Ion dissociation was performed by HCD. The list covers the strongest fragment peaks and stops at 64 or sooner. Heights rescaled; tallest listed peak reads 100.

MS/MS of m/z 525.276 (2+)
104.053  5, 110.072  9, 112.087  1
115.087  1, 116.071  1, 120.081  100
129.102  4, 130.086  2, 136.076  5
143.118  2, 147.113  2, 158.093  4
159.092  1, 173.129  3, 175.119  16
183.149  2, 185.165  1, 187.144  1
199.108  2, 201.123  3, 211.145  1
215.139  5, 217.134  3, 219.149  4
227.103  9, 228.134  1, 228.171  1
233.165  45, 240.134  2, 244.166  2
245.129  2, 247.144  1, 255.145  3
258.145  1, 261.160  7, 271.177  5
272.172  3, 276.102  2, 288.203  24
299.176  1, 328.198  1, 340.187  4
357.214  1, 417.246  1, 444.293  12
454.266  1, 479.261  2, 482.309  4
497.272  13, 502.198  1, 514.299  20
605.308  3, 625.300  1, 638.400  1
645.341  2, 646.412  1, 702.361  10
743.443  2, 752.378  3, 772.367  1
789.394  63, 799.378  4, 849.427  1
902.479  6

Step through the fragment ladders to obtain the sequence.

Neutral mass 1048.537 Da (precursor m/z 525.276, 2+).

Reading the y ions from the C-terminus, with water plus a proton (19.018) as the start:
y1 175.119: +156.101 = R
y2 288.203: +113.084 = L/I
y3 417.246: +129.043 = E
y4 514.299: +97.053 = P
y5 645.341: +131.042 = M
y6 702.361: +57.020 = G
y7 789.394: +87.033 = S
y8 902.479: +113.085 = L/I
Intact peptide (MH+) less the final y ion: 147.07 = F

The matching sequence is FLSGMPELR, which has a calculated mass of 1048.538 Da. The masses do not tell L from I, so that choice is not read from the ladders.

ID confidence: 0.99
Assignments: 175.12 [y1]; 288.20 [y2]; 417.25 [y3]; 514.30 [y4]; 645.34 [y5]; 702.36 [y6]; 789.39 [y7]; 902.48 [y8]; 261.16 [b2]; 158.09 [y1-NH3]; 271.18 [y2-NH3]; 497.27 [y4-NH3]; 772.37 [y7-NH3]; 233.17 [a2]; 173.13 [internal LS-CO]; 199.11 [internal PE-CO]; 201.12 [internal LS]; 227.10 [internal PE]; 240.13 [internal LSG-H2O]; 258.15 [internal LSG]; 276.10 [internal SGM]; 340.19 [internal PEL]; 104.05 [M immonium]; 112.09 [R-NH3 immonium]; 120.08 [F immonium]